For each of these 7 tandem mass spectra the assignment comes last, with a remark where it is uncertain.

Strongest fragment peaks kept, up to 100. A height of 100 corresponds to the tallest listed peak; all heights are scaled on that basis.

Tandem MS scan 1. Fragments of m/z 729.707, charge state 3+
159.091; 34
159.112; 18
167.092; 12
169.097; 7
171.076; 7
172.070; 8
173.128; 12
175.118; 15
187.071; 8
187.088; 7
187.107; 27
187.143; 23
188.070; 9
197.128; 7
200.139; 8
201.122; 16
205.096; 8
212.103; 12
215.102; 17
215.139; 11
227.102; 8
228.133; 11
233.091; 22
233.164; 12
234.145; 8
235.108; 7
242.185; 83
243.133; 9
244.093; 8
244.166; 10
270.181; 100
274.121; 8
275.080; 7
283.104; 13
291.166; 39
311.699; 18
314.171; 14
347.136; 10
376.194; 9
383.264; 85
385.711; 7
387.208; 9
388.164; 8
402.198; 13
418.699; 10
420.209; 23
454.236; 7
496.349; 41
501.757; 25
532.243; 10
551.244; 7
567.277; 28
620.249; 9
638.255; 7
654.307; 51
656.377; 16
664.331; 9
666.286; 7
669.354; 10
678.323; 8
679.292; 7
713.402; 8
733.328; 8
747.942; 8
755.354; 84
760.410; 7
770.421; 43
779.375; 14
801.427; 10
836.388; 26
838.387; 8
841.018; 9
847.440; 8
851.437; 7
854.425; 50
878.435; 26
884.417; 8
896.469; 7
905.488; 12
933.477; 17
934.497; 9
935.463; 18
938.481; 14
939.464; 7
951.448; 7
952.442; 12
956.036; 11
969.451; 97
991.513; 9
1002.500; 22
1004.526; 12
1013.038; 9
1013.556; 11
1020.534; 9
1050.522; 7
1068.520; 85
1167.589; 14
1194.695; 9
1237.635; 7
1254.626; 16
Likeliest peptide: (+57.02)-VLILC(+57.02)GGYSVVDVTSFEGSK, 0.70 or something unlisted, 0.30
Peaks accounted for: 159.112 is int(SV-CO), 169.097 is int(SV-H2O), 173.128 is int(VT-CO), 187.071 is int(EG), 187.107 is int(SV), 201.122 is int(VT), 215.102 is int(VD), 234.145 is y2, 235.108 is int(SF), 242.185 is a2, 270.181 is b2, 274.121 is int(LC(+57.02)), 275.080 is int(C(+57.02)GG), 291.166 is y3, 314.171 is int(VVD), 383.264 is b3, 387.208 is int(ILC(+57.02)), 388.164 is int(LC(+57.02)GG), 402.198 is y4-H2O, 420.209 is y4, 496.349 is b4, 567.277 is y5, 654.307 is y6, 656.377 is b5, 713.402 is b6, 755.354 is y7, 770.421 is b7, 854.425 is y8, 905.488 is a8, 933.477 is b8, 951.448 is y9-H2O, 969.451 is y9, 1002.500 is b9-H2O, 1068.520 is y10, 1167.589 is y11, 1254.626 is y12

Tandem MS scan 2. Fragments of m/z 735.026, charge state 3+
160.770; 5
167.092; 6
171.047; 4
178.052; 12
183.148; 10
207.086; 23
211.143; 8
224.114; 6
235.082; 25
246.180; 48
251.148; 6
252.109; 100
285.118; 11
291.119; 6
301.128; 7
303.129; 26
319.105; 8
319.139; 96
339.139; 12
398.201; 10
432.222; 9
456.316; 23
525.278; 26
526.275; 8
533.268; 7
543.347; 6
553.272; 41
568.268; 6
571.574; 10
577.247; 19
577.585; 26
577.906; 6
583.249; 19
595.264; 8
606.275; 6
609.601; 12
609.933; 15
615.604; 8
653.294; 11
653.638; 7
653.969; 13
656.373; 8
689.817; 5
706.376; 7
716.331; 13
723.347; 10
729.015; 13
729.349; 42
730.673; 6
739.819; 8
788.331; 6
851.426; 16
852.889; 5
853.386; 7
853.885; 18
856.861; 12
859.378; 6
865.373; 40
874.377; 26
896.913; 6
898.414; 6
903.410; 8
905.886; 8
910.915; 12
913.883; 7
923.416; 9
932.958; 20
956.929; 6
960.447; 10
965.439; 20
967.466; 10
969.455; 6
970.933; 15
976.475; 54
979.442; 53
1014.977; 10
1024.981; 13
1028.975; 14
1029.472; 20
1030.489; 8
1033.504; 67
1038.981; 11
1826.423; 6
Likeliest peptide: HNSYTC(+57.02)EATHK(+42.01)TSTSPIVK, 0.65 or something unlisted, 0.35
Peaks accounted for: 183.148 is int(PI-CO), 211.143 is int(PI), 224.114 is a2, 235.082 is b2-NH3, 246.180 is y2, 252.109 is b2, 339.139 is b3, 456.316 is y4, 543.347 is y5, 656.373 is y12++, 729.015 is precursor-H2O+++, 729.349 is precursor-NH3+++, 851.426 is y15++, 865.373 is b15-H2O++, 874.377 is b15++, 913.883 is b16-H2O++, 932.958 is y16++, 967.466 is y17-H2O++, 970.933 is b17-NH3++, 976.475 is y17++, 979.442 is b17++, 1024.981 is y18-NH3++, 1028.975 is b18++, 1029.472 is b18++ isotope, 1033.504 is y18++

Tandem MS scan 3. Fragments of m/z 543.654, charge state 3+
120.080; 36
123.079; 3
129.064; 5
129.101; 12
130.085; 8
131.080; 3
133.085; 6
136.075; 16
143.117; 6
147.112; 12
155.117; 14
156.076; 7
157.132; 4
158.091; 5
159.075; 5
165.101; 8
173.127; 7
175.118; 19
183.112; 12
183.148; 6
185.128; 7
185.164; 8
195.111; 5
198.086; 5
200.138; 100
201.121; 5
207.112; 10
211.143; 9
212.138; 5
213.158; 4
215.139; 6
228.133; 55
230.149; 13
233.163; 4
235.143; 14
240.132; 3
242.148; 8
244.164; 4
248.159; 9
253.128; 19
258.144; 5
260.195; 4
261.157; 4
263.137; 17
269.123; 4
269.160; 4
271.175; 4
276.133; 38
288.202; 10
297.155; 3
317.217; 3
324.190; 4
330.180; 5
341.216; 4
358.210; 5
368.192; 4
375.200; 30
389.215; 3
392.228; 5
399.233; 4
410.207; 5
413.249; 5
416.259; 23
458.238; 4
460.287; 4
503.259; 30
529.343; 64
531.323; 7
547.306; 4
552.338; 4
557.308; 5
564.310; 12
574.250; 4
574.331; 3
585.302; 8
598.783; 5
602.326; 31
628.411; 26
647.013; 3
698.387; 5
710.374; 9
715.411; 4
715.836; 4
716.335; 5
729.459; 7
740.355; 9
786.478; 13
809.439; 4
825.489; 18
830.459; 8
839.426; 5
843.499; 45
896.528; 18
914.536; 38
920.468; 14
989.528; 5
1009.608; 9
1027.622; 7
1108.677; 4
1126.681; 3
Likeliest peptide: (+57.02)-GLFQVLAGGTVLQLR, 0.70 or something unlisted, 0.30
Peaks accounted for: 120.080 is immonium F, 129.064 is int(AG), 131.080 is int(GT-CO), 157.132 is int(LA-CO), 158.091 is y1-NH3, 159.075 is int(GT), 173.127 is int(TV-CO), 175.118 is y1, 183.112 is int(TV-H2O), 185.128 is int(LA), 185.164 is int(VL-CO), 200.138 is a2, 201.121 is int(TV), 213.158 is int(VL), 228.133 is b2, 233.163 is int(LF-CO), 240.132 is int(GTV-H2O), 242.148 is int(LQ), 258.144 is int(GTV), 261.157 is int(LF), 271.175 is y2-NH3, 276.133 is int(FQ), 288.202 is y2, 341.216 is int(QVL), 375.200 is b3, 389.215 is int(LFQ), 399.233 is y3-NH3, 413.249 is y8-H2O++, 416.259 is y3, 503.259 is b4, 529.343 is y4, 574.331 is a5, 585.302 is b5-NH3, 602.326 is b5, 628.411 is y5, 698.387 is b6-NH3, 715.411 is b6, 729.459 is y6, 786.478 is y7, 825.489 is y8-H2O, 843.499 is y8, 896.528 is y9-H2O, 914.536 is y9, 1009.608 is y10-H2O, 1027.622 is y10, 1108.677 is y11-H2O, 1126.681 is y11

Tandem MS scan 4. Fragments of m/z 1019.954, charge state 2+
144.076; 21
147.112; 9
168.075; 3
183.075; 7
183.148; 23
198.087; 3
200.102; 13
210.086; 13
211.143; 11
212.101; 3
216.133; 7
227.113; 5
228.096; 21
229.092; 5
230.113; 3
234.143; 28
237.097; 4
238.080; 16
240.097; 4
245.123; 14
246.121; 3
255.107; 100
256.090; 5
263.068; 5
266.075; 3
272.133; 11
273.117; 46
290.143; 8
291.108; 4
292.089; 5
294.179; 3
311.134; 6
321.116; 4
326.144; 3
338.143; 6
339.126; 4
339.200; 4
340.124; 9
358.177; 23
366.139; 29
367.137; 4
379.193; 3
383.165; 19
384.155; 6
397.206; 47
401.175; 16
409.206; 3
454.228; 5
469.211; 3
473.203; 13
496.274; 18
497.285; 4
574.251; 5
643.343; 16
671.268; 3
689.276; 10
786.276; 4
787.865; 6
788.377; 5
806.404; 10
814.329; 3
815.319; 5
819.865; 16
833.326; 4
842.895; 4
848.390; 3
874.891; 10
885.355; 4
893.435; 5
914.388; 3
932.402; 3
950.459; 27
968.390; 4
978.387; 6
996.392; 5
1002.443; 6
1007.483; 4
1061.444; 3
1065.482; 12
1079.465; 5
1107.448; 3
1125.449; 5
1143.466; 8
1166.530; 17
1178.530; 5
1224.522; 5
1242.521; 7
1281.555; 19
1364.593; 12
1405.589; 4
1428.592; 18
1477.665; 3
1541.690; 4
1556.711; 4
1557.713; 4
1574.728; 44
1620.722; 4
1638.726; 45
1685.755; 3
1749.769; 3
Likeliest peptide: (+57.02)-NTQPIM(+15.99)DTDGSYFVYSK, 0.70 or something unlisted, 0.30
Peaks accounted for: 144.076 is a1, 147.112 is y1, 183.148 is int(PI-CO), 211.143 is int(PI), 212.101 is int(TQ-H2O), 216.133 is y2-H2O, 230.113 is int(TQ), 234.143 is y2, 245.123 is a2, 255.107 is b2-H2O, 256.090 is b2-NH3, 263.068 is int(M(+15.99)D), 273.117 is b2, 339.200 is int(QPI), 358.177 is int(PIM(+15.99)), 379.193 is y3-H2O, 383.165 is b3-H2O, 397.206 is y3, 401.175 is b3, 473.203 is int(PIM(+15.99)D), 496.274 is y4, 574.251 is int(PIM(+15.99)DT), 643.343 is y5, 689.276 is int(PIM(+15.99)DTD), 787.865 is y14-CH4SO++, 806.404 is y6, 819.865 is y14++, 874.891 is y15-H2O++, 893.435 is y7, 950.459 is y8, 1065.482 is y9, 1166.530 is y10, 1281.555 is y11, 1364.593 is y12-CH4SO, 1428.592 is y12, 1574.728 is y14-CH4SO, 1620.722 is y14-H2O, 1638.726 is y14, 1749.769 is y15-NH3

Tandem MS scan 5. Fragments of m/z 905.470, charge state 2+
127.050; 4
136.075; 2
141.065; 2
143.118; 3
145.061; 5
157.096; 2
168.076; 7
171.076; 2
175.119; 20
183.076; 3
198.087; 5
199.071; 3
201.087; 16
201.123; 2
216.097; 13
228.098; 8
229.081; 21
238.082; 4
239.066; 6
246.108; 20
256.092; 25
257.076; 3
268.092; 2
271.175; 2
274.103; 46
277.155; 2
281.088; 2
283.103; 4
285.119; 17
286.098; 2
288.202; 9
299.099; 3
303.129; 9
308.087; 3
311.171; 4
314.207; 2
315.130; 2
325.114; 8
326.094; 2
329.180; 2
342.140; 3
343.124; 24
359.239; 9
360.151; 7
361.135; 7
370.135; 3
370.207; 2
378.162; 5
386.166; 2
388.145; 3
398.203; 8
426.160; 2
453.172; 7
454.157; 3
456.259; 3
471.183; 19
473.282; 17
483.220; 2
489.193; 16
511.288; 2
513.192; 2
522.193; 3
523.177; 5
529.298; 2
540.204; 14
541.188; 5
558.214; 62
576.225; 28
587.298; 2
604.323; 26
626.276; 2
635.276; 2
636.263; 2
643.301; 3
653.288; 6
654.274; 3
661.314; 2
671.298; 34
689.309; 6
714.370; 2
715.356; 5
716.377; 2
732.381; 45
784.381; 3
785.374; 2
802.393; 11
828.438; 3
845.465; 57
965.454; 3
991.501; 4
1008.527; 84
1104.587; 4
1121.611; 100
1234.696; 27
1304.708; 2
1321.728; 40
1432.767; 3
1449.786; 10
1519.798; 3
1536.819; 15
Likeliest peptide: (+57.02)-DTSQSILYLQMNALR, 0.35 or something unlisted, 0.65
Peaks accounted for: 136.075 is immonium Y, 145.061 is a1, 175.119 is y1, 198.087 is int(SQ-H2O), 201.123 is int(SI), 216.097 is int(SQ), 246.108 is a2, 256.092 is b2-H2O, 271.175 is y2-NH3, 274.103 is b2, 277.155 is int(LY), 285.119 is int(SQS-H2O), 288.202 is y2, 303.129 is int(SQS), 311.171 is int(QSI-H2O), 314.207 is int(SIL), 329.180 is int(QSI), 343.124 is b3-H2O, 359.239 is y3, 361.135 is b3, 456.259 is y4-NH3, 471.183 is b4-H2O, 473.282 is y4, 489.193 is b4, 558.214 is b5-H2O, 576.225 is b5, 587.298 is y5-NH3, 604.323 is y5, 661.314 is a6, 671.298 is b6-H2O, 689.309 is b6, 715.356 is y6-NH3, 732.381 is y6, 784.381 is b7-H2O, 802.393 is b7, 828.438 is y7-NH3, 845.465 is y7, 965.454 is b8, 991.501 is y8-NH3, 1008.527 is y8, 1104.587 is y9-NH3, 1121.611 is y9, 1234.696 is y10, 1304.708 is y11-NH3, 1321.728 is y11, 1432.767 is y12-NH3, 1449.786 is y12, 1519.798 is y13-NH3, 1536.819 is y13

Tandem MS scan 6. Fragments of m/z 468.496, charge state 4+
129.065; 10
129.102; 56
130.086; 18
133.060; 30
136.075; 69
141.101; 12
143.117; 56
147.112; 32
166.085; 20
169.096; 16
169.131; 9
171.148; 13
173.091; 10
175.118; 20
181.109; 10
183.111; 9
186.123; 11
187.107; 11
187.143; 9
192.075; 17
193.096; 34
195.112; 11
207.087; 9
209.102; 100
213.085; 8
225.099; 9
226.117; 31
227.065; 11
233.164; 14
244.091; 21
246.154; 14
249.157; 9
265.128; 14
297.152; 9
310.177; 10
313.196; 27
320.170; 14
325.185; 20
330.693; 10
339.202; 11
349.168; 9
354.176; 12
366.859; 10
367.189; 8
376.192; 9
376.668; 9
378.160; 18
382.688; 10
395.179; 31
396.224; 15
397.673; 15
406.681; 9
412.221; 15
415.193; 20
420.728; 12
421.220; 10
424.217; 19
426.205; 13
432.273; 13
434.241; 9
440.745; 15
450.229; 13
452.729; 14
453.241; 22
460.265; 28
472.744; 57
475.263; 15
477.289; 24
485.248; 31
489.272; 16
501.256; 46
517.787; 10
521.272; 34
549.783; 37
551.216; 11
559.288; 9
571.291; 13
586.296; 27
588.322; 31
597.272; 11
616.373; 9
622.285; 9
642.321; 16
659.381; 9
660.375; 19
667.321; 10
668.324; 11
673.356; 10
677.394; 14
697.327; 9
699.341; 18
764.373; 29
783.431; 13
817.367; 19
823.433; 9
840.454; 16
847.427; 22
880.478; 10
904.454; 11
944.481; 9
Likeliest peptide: (+57.02)-APQVYTIPPPKEQM(+15.99)AK, 0.70 or something unlisted, 0.30
Peaks accounted for: 129.065 is b1, 129.102 is y1-H2O, 130.086 is y1-NH3, 136.075 is immonium Y, 147.112 is y1, 226.117 is b2, 325.185 is int(PQV), 354.176 is b3, 412.221 is y14++++, 424.217 is y7++, 440.745 is y8-CH4SO++, 453.241 is b4, 472.744 is y8++, 489.272 is y9-CH4SO++, 521.272 is y9++, 622.285 is y5, 699.341 is b6-H2O, 783.431 is y7-CH4SO, 823.433 is y14++, 847.427 is y7, 880.478 is y8-CH4SO, 944.481 is y8

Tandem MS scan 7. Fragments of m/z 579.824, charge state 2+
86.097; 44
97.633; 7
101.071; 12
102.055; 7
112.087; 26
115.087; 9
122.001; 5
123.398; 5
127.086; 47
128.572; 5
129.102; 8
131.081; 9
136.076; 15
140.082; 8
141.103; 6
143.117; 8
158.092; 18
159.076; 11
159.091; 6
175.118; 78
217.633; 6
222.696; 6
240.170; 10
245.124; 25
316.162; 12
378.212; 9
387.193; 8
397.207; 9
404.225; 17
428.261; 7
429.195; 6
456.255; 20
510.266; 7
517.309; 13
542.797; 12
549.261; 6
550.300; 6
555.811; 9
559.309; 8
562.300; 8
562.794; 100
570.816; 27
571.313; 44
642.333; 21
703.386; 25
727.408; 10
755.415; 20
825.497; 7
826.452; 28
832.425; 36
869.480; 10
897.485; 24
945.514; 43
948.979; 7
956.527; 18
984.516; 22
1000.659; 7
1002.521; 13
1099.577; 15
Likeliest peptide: (+57.02)-RLEWIAASR, 0.70 or something unlisted, 0.30
Peaks accounted for: 86.097 is immonium L/I, 102.055 is immonium E, 112.087 is immonium R-NH3, 131.081 is int(AS-CO), 158.092 is y1-NH3, 159.076 is int(AS), 159.091 is immonium W, 175.118 is y1, 245.124 is y2-NH3, 316.162 is y3-NH3, 378.212 is b5++, 387.193 is y4-NH3, 404.225 is y4, 428.261 is a3, 456.255 is b3, 517.309 is y5, 570.816 is precursor-H2O++, 571.313 is precursor-NH3++, 642.333 is b4, 703.386 is y6, 755.415 is b5, 826.452 is b6, 832.425 is y7, 897.485 is b7, 945.514 is y8, 956.527 is a8, 984.516 is b8

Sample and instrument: The peptides result from digestion with trypsin. Precursors were fragmented using HCD; instrument: Q Exactive.